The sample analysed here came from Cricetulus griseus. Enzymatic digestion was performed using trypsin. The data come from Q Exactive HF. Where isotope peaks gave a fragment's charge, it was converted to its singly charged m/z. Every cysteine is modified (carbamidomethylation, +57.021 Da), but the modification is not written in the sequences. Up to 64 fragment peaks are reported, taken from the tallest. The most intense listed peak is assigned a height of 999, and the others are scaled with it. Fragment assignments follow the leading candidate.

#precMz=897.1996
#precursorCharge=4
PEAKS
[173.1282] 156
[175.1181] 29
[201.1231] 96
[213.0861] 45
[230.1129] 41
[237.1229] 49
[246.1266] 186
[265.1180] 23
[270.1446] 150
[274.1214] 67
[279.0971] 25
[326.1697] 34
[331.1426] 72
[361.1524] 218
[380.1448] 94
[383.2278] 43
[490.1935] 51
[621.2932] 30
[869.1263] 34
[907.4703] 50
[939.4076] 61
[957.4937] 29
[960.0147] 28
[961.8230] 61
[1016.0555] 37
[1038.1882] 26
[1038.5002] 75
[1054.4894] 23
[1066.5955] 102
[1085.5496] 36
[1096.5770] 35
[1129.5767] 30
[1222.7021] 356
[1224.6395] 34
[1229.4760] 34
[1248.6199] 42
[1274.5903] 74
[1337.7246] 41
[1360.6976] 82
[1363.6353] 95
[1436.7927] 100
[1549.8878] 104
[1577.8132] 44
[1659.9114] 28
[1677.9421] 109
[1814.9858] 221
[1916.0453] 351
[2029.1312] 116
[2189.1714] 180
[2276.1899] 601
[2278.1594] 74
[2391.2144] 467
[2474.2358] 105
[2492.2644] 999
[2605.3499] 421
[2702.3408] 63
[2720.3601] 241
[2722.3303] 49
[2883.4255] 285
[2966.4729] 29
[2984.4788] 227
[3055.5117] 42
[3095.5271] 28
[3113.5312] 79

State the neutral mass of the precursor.
3584.769 Da, i.e. (m/z − 1.00728) × 4.

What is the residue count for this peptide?
32 residues in total.

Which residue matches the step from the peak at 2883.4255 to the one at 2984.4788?
The spacing of 101.0533 matches threonine (T), whose residue mass is 101.0477.

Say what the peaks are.
175.1181	y1+
1066.5955	y10+
1222.7021	y11+
1337.7246	y12+
1436.7927	y13+
1549.8878	y14+
1677.9421	y15+
1814.9858	y16+
1916.0453	y17+
2029.1312	y18+
2189.1714	y19+
2276.1899	y20+
2391.2144	y21+
2492.2644	y22+
2605.3499	y23+
869.1263	y23+++
2720.3601	y24+
1360.6976	y24++
907.4703	y24+++
2883.4255	y25+
961.8230	y25+++
2984.4788	y26+
3055.5117	y27+
1038.1882	y28+++
201.1231	b2+
361.1524	b3+
1659.9114	y15-H2O+
1129.5767	y20-H2O++
2474.2358	y22-H2O+
2702.3408	y24-H2O+
2966.4729	y26-H2O+
3095.5271	y28-NH3+
173.1282	a2+
230.1129	QT internal
237.1229	TY-CO internal
246.1266	LC-CO internal
265.1180	TY internal
274.1214	LC internal
279.0971	YD internal
331.1426	CIG internal
380.1448	TYD internal

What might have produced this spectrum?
{"SLCIGATYDITDSCITHQIVDRPGQQTPIIGR": "very strong, 99%"}

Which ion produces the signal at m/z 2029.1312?
The peak at m/z 2029.1312 is the ion y18+, which here means the last 18 residues (ITHQIVDRPGQQTPIIGR), charge 1+.

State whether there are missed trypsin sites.
Zero.

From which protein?
LOW QUALITY PROTEIN: pescadillo homolog isoform X2 (LOC103163467, A0A9J7KFY1), residues 219 to 250; it is shared, with other genes numbering 5.